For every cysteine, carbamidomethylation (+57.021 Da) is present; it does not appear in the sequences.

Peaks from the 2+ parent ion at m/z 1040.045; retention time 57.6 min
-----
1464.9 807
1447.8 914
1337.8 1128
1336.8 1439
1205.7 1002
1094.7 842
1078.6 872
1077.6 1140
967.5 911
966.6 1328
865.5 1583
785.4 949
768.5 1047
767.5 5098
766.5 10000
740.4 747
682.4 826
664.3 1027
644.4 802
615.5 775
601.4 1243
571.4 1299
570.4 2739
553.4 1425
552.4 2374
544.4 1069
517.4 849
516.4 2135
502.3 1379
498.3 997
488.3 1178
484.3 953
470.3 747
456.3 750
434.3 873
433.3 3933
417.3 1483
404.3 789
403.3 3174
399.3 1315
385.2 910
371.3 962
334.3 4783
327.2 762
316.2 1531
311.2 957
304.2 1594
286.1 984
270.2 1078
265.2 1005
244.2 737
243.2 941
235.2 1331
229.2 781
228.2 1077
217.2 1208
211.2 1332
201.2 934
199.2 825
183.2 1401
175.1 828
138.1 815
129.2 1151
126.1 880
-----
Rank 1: ISSEVVQNQQTVPVHPLGF
How sure: 99%
Next best: none found
Mods: none
Elemental formula: C93H147N25O29
Calculated monoisotopic mass: 2078.0797 Da
Explained intensity: 53%
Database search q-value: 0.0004
Neutral mass: 2078.075 Da
Order not fixed by the main ion series: I1-S2, S3-E4, N8-Q9, P13-V14, P16-F19
Peaks accounted for: 183.2 [b2-H2O] | 201.2 [b2] | 270.2 [b3-H2O] | 399.3 [b4-H2O] | 417.3 [b4] | 433.3 [y4] | 434.3 [y4 isotope] | 488.3 [a5] | 498.3 [b5-H2O] | 516.4 [b5] | 517.4 [b5 isotope] | 552.4 [y5-H2O] | 570.4 [y5] | 571.4 [y5 isotope] | 615.5 [b6] | 766.5 [y7] | 767.5 [y7 isotope] | 865.5 [y8] | 966.6 [y9] | 1077.6 [y10-NH3] | 1078.6 [y10-NH3 isotope] | 1094.7 [y10] | 1205.7 [y11-NH3] | 1336.8 [y12] | 1337.8 [y12 isotope] | 1447.8 [y13-NH3] | 1464.9 [y13]

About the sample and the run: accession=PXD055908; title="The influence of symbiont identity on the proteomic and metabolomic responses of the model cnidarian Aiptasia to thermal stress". The sample was taken from Exaiptasia diaphana. The study asks how the identity of the dinoflagellate symbiont (native Breviolum minutum versus non-native Symbiodinium microadriaticum or Durusdinium trenchii) shapes the host proteome and metabolome response of the anemone Aiptasia to heat stress. Inoculated anemones were kept at control temperature or ramped to 32 °C, with 5 replicate jars per symbiont and temperature, and the host fraction was analysed. The sample: material: host tissue fraction (symbionts removed). Proteins were digested with trypsin. MS instrument: Orbitrap Fusion Lumos | fragmentation: HCD. Low-resolution MS/MS; allow 0.5 m/z on fragment masses.